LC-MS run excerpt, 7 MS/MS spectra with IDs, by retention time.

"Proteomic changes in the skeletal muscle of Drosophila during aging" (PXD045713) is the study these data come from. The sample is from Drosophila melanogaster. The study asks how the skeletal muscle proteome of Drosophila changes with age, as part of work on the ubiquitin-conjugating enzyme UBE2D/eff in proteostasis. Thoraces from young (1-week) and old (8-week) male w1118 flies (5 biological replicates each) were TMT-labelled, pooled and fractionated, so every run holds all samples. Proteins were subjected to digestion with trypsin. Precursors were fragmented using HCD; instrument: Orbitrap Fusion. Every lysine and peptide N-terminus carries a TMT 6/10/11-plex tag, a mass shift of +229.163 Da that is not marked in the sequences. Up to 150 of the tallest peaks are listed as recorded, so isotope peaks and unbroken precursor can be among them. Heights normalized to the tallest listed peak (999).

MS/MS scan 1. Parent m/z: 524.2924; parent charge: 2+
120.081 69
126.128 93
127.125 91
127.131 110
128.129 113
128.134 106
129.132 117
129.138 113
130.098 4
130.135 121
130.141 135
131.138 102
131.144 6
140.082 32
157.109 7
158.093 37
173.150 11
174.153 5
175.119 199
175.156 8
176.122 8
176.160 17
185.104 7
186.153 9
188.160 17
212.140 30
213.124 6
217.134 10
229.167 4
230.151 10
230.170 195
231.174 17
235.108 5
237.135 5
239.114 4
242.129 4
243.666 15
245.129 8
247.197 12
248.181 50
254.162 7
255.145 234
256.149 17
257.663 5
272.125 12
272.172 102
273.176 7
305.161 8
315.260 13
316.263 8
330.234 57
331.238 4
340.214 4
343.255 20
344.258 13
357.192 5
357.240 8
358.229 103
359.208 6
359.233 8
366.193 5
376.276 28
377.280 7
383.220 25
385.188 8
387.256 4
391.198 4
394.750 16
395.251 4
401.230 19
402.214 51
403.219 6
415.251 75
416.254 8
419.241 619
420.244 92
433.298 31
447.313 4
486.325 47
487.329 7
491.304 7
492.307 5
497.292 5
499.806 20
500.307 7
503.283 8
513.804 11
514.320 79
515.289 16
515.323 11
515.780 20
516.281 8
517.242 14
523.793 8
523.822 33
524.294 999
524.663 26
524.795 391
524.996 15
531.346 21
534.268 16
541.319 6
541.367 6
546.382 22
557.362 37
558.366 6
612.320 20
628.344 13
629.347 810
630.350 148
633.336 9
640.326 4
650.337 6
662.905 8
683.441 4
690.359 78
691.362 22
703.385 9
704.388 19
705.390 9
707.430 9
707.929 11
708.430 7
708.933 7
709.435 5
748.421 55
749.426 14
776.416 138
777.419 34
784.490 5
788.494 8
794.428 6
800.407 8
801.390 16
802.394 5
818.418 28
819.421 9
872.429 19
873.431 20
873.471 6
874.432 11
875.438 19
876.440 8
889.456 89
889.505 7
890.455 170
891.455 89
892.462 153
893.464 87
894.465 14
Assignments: 524.294: precursor++ | 629.347: b4 | 419.241: y3 | 524.795: precursor++ iso1 | 255.145: y2-NH3 | 175.119: y1 | 230.170: cleaved tag | 630.350: b4 iso1 | 776.416: b5 | 130.141: tag reporter | 130.135: tag reporter | 129.132: tag reporter | 128.129: tag reporter | 129.138: tag reporter | 127.131: tag reporter | 128.134: tag reporter | 358.229: b1 | 131.138: tag reporter | 272.172: y2 | 126.128: tag reporter | 420.244: y3 iso1 | 127.125: tag reporter | 514.320: b3 | 690.359: y6 | 415.251: b2 | 120.081: immonium F | 330.234: a1 | 748.421: a5 | 402.214: y3-NH3 | 486.325: a3 | 158.093: y1-NH3 | 777.419: b5 iso1 | 691.362: y6 iso1 | 515.780: precursor-NH3++ | 612.320: b4-NH3 | 401.230: y3-H2O | 231.174: cleaved tag iso1 | 256.149: y2-NH3 iso1 | 534.268: y4 | 515.289: precursor-H2O++ | 749.426: a5 iso1 | 517.242: y4-NH3 | 272.125: int(GVD) | 515.323: b3 iso1 | 217.134: int(FP-CO) | 633.336: y5 | 245.129: int(FP) | 176.122: y1 iso1 | 359.233: b1 iso1 | 516.281: precursor-NH3++ iso1 | 416.254: b2 iso1 | 273.176: y2 iso1 | 157.109: y1-H2O | 254.162: y2-H2O | 487.329: a3 iso1 | 403.219: y3-NH3 iso1 | 131.144: tag reporter | 873.471: b6 | 497.292: b3-NH3 | 331.238: a1 iso1 | 387.256: a2
Suggested sequence: QGVDFPR
Est. probability: 99%
Explained intensity: 79%

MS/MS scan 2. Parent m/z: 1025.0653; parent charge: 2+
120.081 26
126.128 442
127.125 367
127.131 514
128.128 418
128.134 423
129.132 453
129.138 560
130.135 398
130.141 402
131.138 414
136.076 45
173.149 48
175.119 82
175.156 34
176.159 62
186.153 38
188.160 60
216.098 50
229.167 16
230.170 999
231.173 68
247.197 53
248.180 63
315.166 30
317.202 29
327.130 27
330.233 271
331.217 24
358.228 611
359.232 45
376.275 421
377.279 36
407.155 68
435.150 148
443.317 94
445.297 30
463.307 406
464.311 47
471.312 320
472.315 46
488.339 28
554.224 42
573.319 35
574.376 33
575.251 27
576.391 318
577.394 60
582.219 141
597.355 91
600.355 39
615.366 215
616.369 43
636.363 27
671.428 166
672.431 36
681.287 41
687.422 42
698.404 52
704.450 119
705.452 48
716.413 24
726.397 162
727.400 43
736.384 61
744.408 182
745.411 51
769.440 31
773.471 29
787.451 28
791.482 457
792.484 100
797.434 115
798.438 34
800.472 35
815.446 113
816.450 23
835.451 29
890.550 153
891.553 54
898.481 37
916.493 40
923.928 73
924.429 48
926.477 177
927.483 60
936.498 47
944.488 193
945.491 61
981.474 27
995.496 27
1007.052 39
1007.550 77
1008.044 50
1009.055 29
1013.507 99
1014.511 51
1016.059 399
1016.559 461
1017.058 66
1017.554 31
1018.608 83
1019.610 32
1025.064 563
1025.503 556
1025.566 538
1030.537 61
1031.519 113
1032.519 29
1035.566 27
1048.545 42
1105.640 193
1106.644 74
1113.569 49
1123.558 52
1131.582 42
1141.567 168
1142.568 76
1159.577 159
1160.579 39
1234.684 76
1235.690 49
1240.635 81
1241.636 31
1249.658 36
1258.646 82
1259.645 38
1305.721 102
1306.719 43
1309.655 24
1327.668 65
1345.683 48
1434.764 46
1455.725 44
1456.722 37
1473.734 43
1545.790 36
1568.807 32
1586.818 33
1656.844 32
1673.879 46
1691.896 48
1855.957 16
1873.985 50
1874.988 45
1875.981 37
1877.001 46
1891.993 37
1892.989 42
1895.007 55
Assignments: 230.170: cleaved tag | 1025.064: precursor++ | 129.138: tag reporter | 1025.566: precursor++ iso1 | 127.131: tag reporter | 1016.559: precursor-H2O++ iso1 | 129.132: tag reporter | 126.128: tag reporter | 128.134: tag reporter | 376.275: y1 | 128.128: tag reporter | 131.138: tag reporter | 130.141: tag reporter | 1016.059: precursor-H2O++ | 130.135: tag reporter | 127.125: tag reporter | 671.428: y4 | 231.173: cleaved tag iso1 | 1017.058: precursor-H2O++ iso2 | 736.384: b5 | 936.498: b7 | 136.076: immonium Y | 1249.658: b10 | 377.279: y1 iso1 | 672.431: y4 iso1 | 573.319: b4 | 800.472: y5 | 574.376: y3 | 1656.844: b14-NH3 | 1017.554: precursor-H2O++ iso3 | 835.451: b6 | 1035.566: b8 | 331.217: b1
Suggested sequence: TNAGYVTVVDEPPTK
Est. probability: 90%
Explained intensity: 47%

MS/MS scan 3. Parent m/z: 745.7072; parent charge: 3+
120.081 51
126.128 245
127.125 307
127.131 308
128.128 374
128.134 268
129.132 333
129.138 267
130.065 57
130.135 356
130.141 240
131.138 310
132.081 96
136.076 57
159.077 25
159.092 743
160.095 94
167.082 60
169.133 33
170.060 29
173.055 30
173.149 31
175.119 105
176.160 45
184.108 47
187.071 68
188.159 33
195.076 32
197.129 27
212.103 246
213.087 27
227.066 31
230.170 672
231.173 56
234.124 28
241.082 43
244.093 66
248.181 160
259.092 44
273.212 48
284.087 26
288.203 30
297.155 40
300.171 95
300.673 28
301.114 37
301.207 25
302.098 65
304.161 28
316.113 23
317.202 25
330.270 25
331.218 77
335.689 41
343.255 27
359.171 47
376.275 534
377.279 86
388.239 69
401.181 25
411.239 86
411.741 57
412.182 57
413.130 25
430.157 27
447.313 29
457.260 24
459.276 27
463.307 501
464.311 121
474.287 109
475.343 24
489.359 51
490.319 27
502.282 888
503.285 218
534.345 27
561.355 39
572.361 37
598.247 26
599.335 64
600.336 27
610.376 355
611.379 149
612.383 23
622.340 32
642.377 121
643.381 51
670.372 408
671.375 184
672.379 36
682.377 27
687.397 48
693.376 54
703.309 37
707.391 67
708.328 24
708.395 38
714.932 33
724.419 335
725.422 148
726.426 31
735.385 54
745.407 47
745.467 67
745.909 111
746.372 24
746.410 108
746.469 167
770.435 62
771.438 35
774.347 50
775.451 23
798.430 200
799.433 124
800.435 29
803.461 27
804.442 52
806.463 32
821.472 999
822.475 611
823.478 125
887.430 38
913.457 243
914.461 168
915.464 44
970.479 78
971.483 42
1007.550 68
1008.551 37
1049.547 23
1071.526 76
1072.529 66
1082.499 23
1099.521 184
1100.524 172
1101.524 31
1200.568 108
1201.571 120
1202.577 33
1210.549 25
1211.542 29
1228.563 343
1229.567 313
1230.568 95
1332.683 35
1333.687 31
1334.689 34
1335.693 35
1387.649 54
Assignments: 821.472: y5 | 502.282: b3 | 159.092: immonium W | 230.170: cleaved tag | 822.475: y5 iso1 | 376.275: y1 | 463.307: y2 | 670.372: b5 | 128.128: tag reporter | 130.135: tag reporter | 610.376: y3 | 1228.563: b10 | 724.419: y4 | 129.132: tag reporter | 1229.567: b10 iso1 | 131.138: tag reporter | 127.131: tag reporter | 127.125: tag reporter | 128.134: tag reporter | 129.138: tag reporter | 212.103: int(NP) | 126.128: tag reporter | 913.457: b7 | 130.141: tag reporter | 503.285: b3 iso1 | 798.430: b6 | 1099.521: b9 | 671.375: b5 iso1 | 1100.524: b9 iso1 | 914.461: b7 iso1 | 611.379: y3 iso1 | 725.422: y4 iso1 | 823.478: y5 iso2 | 799.433: b6 iso1 | 642.377: a5 | 464.311: y2 iso1 | 1201.571: a10 iso1 | 474.287: a3 | 1200.568: a10 | 1230.568: b10 iso2 | 160.095: immonium W iso1 | 377.279: y1 iso1 | 411.239: y5++ | 970.479: b8 | 331.218: b1 | 1071.526: a9 | 388.239: b2 | 1007.550: y6 | 187.071: int(GE) | 707.391: y4-NH3 | 244.093: int(QD) | 1072.529: a9 iso1 | 302.098: int(DGE) | 599.335: b4 | 770.435: a6 | 412.182: int(PAQD) | 411.741: y5++ iso1 | 231.173: cleaved tag iso1 | 804.442: y5-NH3 | 643.381: a5 iso1 | 120.081: immonium F | 359.171: int(PNF) | 184.108: int(NP-CO) | 915.464: b7 iso2 | 259.092: int(EE) | 241.082: int(EE-H2O) | 971.483: b8 iso1 | 297.155: int(PAQ) | 708.395: y4-NH3 iso1 | 301.114: int(QDG) | 1008.551: y6 iso1 | 672.379: b5 iso2 | 771.438: a6 iso1 | 1202.577: a10 iso2 | 726.426: y4 iso2 | 1101.524: b9 iso2 | 173.055: int(DG) | 1211.542: b10-NH3 | 800.435: b6 iso2 | 803.461: y5-H2O | 600.336: b4 iso1 | 430.157: int(QDGE) | 598.247: int(PAQDGE) | 284.087: int(DGE-H2O) | 159.077: int(GE-CO) | 1210.549: b10-H2O | 1082.499: b9-NH3 | 316.113: int(GEE) | 612.383: y3 iso2
Suggested sequence: TGNPAQDGEEWPNFSK
Est. probability: 99%
Explained intensity: 84%

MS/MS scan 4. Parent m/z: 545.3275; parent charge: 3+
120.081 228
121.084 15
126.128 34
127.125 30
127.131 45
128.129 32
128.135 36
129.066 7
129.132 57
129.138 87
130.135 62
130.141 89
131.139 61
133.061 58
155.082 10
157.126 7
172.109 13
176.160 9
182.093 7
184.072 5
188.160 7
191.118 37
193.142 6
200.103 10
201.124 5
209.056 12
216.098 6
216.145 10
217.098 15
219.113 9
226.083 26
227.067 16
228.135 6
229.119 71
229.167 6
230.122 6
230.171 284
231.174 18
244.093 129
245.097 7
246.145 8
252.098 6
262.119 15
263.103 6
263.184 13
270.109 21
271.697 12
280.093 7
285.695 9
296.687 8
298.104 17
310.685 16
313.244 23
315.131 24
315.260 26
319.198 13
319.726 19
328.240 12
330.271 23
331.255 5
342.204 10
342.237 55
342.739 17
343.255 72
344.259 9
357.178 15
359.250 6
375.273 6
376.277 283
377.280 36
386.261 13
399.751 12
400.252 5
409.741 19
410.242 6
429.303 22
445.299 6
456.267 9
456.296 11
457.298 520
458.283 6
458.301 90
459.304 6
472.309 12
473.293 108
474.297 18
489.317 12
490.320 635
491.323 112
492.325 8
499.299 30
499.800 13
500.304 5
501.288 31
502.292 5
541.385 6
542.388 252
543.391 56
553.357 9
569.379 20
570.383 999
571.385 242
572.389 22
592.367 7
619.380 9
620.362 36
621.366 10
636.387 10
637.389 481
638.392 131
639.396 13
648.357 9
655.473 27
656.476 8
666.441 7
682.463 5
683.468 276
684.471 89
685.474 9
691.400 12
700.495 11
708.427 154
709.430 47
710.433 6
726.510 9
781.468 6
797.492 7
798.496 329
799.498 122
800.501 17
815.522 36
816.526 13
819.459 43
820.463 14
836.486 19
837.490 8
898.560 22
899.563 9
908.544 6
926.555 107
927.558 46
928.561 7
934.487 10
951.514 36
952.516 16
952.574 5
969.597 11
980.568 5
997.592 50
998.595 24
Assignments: 570.383: b3 | 490.320: y2 | 457.298: b2 | 637.389: y3 | 798.496: b5 | 230.171: cleaved tag | 376.277: y1 | 683.468: b4 | 542.388: a3 | 571.385: b3 iso1 | 120.081: immonium F | 708.427: y4 | 638.392: y3 iso1 | 244.093: int(DQ) | 799.498: b5 iso1 | 491.323: y2 iso1 | 473.293: y2-NH3 | 926.555: b6 | 458.301: b2 iso1 | 130.141: tag reporter | 684.471: b4 iso1 | 129.138: tag reporter | 343.255: b1 | 229.119: int(ID) | 130.135: tag reporter | 131.139: tag reporter | 129.132: tag reporter | 543.391: a3 iso1 | 997.592: b7 | 709.430: y4 iso1 | 927.558: b6 iso1 | 127.131: tag reporter | 819.459: y5-NH3 | 191.118: int(AF-CO) | 128.135: tag reporter | 620.362: y3-NH3 | 951.514: y6 | 377.280: y1 iso1 | 126.128: tag reporter | 128.129: tag reporter | 127.125: tag reporter | 655.473: a4 | 315.260: a1 | 998.595: b7 iso1 | 315.131: int(DQA) | 572.389: b3 iso2 | 429.303: a2 | 898.560: a6 | 836.486: y5 | 231.174: cleaved tag iso1 | 474.297: y2-NH3 iso1 | 800.501: b5 iso2 | 952.516: y6 iso1 | 310.685: y3-NH3++ | 121.084: immonium F iso1 | 357.178: int(IDQ) | 262.119: int(FN) | 820.463: y5-NH3 iso1 | 319.198: y3++ | 172.109: int(QA-CO) | 639.396: y3 iso2 | 691.400: y4-NH3 | 472.309: y2-H2O | 969.597: a7 | 621.366: y3-NH3 iso1 | 200.103: int(QA) | 934.487: y6-NH3 | 342.204: int(IID) | 685.474: b4 iso2 | 553.357: b3-NH3 | 219.113: int(AF) | 344.259: b1 iso1 | 899.563: a6 iso1 | 619.380: y3-H2O | 492.325: y2 iso2 | 656.476: a4 iso1 | 837.490: y5 iso1 | 666.441: b4-NH3 | 928.561: b6 iso2 | 245.097: int(DQ) iso1 | 228.135: int(NI) | 230.122: int(ID) iso1 | 216.098: int(DQ-CO) | 781.468: b5-NH3 | 908.544: b6-H2O | 359.250: y1-NH3 | 459.304: b2 iso2 | 710.433: y4 iso2 | 201.124: int(ID-CO) | 980.568: b7-NH3
Suggested sequence: LNIIDQAFNK
Est. probability: 99%
Explained intensity: 90%

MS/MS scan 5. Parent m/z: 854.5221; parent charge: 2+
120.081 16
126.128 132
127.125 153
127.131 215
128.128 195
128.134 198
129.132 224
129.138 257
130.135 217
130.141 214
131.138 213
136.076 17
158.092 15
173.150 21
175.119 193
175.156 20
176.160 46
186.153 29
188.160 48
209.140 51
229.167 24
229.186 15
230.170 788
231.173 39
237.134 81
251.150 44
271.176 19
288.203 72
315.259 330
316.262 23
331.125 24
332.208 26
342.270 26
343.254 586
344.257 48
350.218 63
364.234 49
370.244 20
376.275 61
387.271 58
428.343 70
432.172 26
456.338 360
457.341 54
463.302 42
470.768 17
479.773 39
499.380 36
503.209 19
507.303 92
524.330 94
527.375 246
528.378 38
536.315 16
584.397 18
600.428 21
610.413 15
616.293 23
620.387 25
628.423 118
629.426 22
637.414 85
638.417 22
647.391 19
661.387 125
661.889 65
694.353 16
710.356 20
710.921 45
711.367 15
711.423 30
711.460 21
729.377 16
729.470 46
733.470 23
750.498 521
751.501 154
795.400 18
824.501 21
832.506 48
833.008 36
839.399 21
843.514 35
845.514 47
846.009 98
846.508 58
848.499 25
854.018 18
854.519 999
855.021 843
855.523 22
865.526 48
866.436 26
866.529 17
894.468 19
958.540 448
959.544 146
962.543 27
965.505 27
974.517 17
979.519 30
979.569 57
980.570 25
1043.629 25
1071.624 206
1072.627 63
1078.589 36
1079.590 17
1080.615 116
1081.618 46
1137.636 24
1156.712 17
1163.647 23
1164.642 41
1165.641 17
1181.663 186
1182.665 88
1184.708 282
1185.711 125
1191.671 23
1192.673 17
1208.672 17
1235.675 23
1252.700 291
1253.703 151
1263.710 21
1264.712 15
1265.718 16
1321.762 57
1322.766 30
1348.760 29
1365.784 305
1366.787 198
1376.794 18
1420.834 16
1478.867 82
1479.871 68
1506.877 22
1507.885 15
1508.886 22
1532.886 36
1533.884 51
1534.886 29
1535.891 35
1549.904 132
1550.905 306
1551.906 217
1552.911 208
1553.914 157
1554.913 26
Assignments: 854.519: precursor++ | 855.021: precursor++ iso1 | 230.170: cleaved tag | 343.254: b1 | 750.498: y6 | 958.540: b7 | 456.338: b2 | 315.259: a1 | 1365.784: y12 | 1252.700: y11 | 1184.708: b9 | 129.138: tag reporter | 527.375: b3 | 129.132: tag reporter | 130.135: tag reporter | 127.131: tag reporter | 130.141: tag reporter | 131.138: tag reporter | 1071.624: b8 | 1366.787: y12 iso1 | 128.134: tag reporter | 128.128: tag reporter | 175.119: y1 | 1181.663: y10 | 751.501: y6 iso1 | 127.125: tag reporter | 1253.703: y11 iso1 | 959.544: b7 iso1 | 126.128: tag reporter | 661.387: b10++ | 1185.711: b9 iso1 | 628.423: b4 | 1080.615: y9 | 846.009: precursor-NH3++ | 524.330: y4 | 507.303: y4-NH3 | 1182.665: y10 iso1 | 637.414: y5 | 237.134: int(HV) | 288.203: y2 | 428.343: a2 | 661.889: b10++ iso1 | 350.218: int(LHV) | 1072.627: b8 iso1 | 387.271: y3 | 846.508: precursor-NH3++ iso1 | 1321.762: b10 | 979.569: y8 | 457.341: b2 iso1 | 209.140: int(HV-CO) | 364.234: int(ILH) | 344.257: b1 iso1 | 865.526: y7 | 845.514: precursor-H2O++ | 1081.618: y9 iso1 | 729.470: b5 | 710.921: b11++ | 251.150: int(LH) | 463.302: int(ILHV) | 1164.642: y10-NH3 | 231.173: cleaved tag iso1 | 528.378: b3 iso1 | 499.380: a3 | 843.514: b6 | 711.423: b11++ iso1 | 1322.766: b10 iso1 | 1348.760: y12-NH3 | 962.543: y8-NH3 | 432.172: int(TTND) | 980.570: y8 iso1 | 1043.629: a8 | 620.387: y5-NH3 | 848.499: y7-NH3 | 331.125: int(TND) | 1235.675: y11-NH3 | 316.262: a1 iso1 | 1163.647: y10-H2O | 733.470: y6-NH3 | 629.426: b4 iso1 | 855.523: precursor++ iso2 | 638.417: y5 iso1 | 711.460: b5-H2O | 600.428: a4 | 370.244: y3-NH3 | 271.176: y2-NH3 | 1156.712: a9 | 1165.641: y10-NH3 iso1 | 866.529: y7 iso1 | 1420.834: b11 | 158.092: y1-NH3 | 610.413: b4-H2O
Suggested sequence: LLATTNDILHVIR
Est. probability: 99%
Explained intensity: 83%

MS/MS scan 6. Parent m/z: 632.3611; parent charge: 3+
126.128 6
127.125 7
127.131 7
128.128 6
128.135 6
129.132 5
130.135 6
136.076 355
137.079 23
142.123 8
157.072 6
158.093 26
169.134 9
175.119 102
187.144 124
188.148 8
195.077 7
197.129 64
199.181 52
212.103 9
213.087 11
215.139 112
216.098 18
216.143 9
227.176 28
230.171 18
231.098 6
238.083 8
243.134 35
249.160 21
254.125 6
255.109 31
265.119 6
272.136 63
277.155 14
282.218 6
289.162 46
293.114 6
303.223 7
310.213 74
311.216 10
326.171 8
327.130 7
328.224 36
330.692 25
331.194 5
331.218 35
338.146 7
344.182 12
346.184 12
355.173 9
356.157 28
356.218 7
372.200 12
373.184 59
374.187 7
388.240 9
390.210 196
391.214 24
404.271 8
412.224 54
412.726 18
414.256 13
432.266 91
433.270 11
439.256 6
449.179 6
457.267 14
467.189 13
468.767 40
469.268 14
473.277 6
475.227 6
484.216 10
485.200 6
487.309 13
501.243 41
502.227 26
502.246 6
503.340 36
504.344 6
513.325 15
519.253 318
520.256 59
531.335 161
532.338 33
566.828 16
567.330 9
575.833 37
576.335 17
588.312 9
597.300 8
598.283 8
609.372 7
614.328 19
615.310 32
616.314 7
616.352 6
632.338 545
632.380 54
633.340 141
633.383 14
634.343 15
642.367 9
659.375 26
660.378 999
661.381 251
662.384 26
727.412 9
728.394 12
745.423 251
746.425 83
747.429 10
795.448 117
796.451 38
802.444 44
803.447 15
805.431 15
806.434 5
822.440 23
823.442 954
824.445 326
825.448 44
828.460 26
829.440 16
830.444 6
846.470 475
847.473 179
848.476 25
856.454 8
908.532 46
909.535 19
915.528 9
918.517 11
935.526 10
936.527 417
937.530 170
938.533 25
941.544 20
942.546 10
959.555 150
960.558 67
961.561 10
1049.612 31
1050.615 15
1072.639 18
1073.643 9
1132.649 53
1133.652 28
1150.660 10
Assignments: 660.378: b4 | 823.442: b5 | 846.470: y7 | 936.527: b6 | 136.076: immonium Y | 824.445: b5 iso1 | 519.253: y4 | 745.423: y6 | 661.381: b4 iso1 | 390.210: y3 | 847.473: y7 iso1 | 937.530: b6 iso1 | 531.335: b3 | 959.555: y8 | 187.144: int(IT-CO) | 795.448: a5 | 215.139: int(IT) | 175.119: y1 | 432.266: b2 | 746.425: y6 iso1 | 310.213: int(LIT-H2O) | 960.558: y8 iso1 | 197.129: int(IT-H2O) | 272.136: y2-NH3 | 520.256: y4 iso1 | 373.184: y3-NH3 | 632.380: a4 | 1132.649: b8-H2O | 199.181: int(LI-CO) | 289.162: y2 | 908.532: a6 | 825.448: b5 iso2 | 501.243: y4-H2O | 796.451: a5 iso1 | 328.224: int(LIT) | 503.340: a3 | 331.218: b1 | 243.134: int(LE) | 532.338: b3 iso1 | 615.310: y5-NH3 | 1049.612: b7 | 1133.652: b8-H2O iso1 | 227.176: int(LI) | 158.093: y1-NH3 | 828.460: y7-H2O | 662.384: b4 iso2 | 502.227: y4-NH3 | 848.476: y7 iso2 | 938.533: b6 iso2 | 391.214: y3 iso1 | 137.079: immonium Y iso1 | 249.160: int(YL-CO) | 941.544: y8-H2O | 909.535: a6 iso1 | 614.328: y5-H2O | 216.098: int(TN) | 230.171: cleaved tag | 1072.639: y9 | 829.440: y7-NH3 | 513.325: b3-H2O | 805.431: b5-H2O | 1050.615: b7 iso1 | 633.383: a4 iso1 | 457.267: int(TLLE) | 277.155: int(YL) | 414.256: b2-H2O | 344.182: int(LET) | 372.200: y3-H2O | 728.394: y6-NH3 | 433.270: b2 iso1 | 213.087: int(ET-H2O) | 918.517: b6-H2O | 961.561: y8 iso2 | 1150.660: b8 | 311.216: int(LIT-H2O) iso1 | 942.546: y8-H2O iso1 | 747.429: y6 iso2 | 1073.643: y9 iso1 | 216.143: int(IT) iso1 | 727.412: y6-H2O | 642.367: b4-H2O | 188.148: int(IT-CO) iso1 | 326.171: int(LET-H2O) | 404.271: a2 | 356.218: int(LLE) | 616.314: y5-NH3 iso1 | 127.131: tag reporter | 127.125: tag reporter | 303.223: a1 | 374.187: y3-NH3 iso1 | 231.098: int(ET) | 504.344: a3 iso1 | 126.128: tag reporter | 502.246: y4-H2O iso1 | 128.135: tag reporter | 293.114: int(EY) | 265.119: int(EY-CO) | 130.135: tag reporter | 830.444: y7-NH3 iso1 | 128.128: tag reporter | 129.132: tag reporter | 806.434: b5-H2O iso1
Suggested sequence: TTVEYLITLLETNR
Est. probability: 99%
Explained intensity: 85%

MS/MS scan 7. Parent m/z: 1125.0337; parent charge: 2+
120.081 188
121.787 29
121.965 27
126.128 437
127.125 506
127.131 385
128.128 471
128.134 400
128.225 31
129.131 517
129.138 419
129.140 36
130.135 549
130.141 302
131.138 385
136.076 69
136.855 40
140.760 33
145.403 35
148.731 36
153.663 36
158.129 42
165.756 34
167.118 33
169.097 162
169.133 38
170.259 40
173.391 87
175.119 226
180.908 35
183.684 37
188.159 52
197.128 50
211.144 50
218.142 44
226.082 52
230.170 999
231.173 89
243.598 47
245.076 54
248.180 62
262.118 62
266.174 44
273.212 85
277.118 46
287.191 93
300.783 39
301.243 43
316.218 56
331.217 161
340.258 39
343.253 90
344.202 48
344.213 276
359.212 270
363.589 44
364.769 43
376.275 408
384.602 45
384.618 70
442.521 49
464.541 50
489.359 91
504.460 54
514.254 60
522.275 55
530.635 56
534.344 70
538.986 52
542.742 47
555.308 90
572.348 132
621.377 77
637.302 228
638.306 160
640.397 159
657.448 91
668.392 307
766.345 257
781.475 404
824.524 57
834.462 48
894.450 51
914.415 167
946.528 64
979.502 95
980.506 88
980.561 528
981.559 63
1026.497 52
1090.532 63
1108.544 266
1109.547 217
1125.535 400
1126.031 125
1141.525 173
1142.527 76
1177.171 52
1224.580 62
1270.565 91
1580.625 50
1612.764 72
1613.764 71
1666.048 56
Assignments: 230.170: cleaved tag | 130.135: tag reporter | 129.131: tag reporter | 127.125: tag reporter | 128.128: tag reporter | 126.128: tag reporter | 129.138: tag reporter | 128.134: tag reporter | 127.131: tag reporter | 131.138: tag reporter | 130.141: tag reporter | 359.212: b1 | 1108.544: y9 | 766.345: b4 | 637.302: b3 | 175.119: y1 | 1109.547: y9 iso1 | 120.081: immonium F | 1141.525: b7 | 331.217: a1 | 638.306: b3 iso1 | 572.348: y5 | 979.502: y8 | 1270.565: b8 | 231.173: cleaved tag iso1 | 980.506: y8 iso1 | 1142.527: b7 iso1 | 1612.764: y13 | 1613.764: y13 iso1 | 136.076: immonium Y | 1090.532: y9-H2O | 522.275: b2 | 1026.497: b6 | 129.140: tag reporter
Suggested sequence: EYDEFIDEFMEAVVQR
Est. probability: 99%
Explained intensity: 58%